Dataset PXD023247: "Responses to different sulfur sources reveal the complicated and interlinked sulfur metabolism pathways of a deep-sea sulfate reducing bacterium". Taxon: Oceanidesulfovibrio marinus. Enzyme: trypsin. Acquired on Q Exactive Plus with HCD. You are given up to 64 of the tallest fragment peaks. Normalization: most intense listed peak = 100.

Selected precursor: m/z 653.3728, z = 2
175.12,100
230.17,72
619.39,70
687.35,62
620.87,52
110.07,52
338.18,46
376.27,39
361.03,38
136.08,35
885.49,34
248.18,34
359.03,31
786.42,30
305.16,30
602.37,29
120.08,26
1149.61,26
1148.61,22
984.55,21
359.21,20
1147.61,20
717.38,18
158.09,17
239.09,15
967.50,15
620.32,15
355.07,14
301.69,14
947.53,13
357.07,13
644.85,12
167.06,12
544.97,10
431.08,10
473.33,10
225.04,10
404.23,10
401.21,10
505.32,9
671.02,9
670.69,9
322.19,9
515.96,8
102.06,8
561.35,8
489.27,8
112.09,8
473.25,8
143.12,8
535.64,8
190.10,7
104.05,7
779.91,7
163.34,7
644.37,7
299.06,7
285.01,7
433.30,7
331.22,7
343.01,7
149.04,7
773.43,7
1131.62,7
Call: [TMT6plex]-ENVDVVVFR (confidence 0.99)
Monoisotopic mass: 1304.7291 Da | Share of listed intensity explained: 47% | Bond coverage: 7 of 8 | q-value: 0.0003 | Source protein: isocitrate dehydrogenase (NADP(+)) (E8L03_10170, A0ABX6NFC1) | Protein positions: 119-127 | Protein's organism: Oceanidesulfovibrio marinus | Cleavage: one end was not made by the enzyme | Order taken from the database: V3-D4
Labelled peaks:
175.12	y(1)
322.19	y(2)
619.39	y(5)
947.53	y(8)
359.21	b(1)
473.25	b(2)
687.35	b(4)
786.42	b(5)
885.49	b(6)
984.55	b(7)
1131.62	b(8)
158.09	y(1)-NH3
305.16	y(2)-NH3
404.23	y(3)-NH3
602.37	y(5)-NH3
301.69	y(5)-NH3²⁺
331.22	a(1)
644.37	precursor-H2O²⁺
644.85	precursor-NH3²⁺
102.06	immonium E
112.09	immonium R-NH3
120.08	immonium F
230.17	tag ion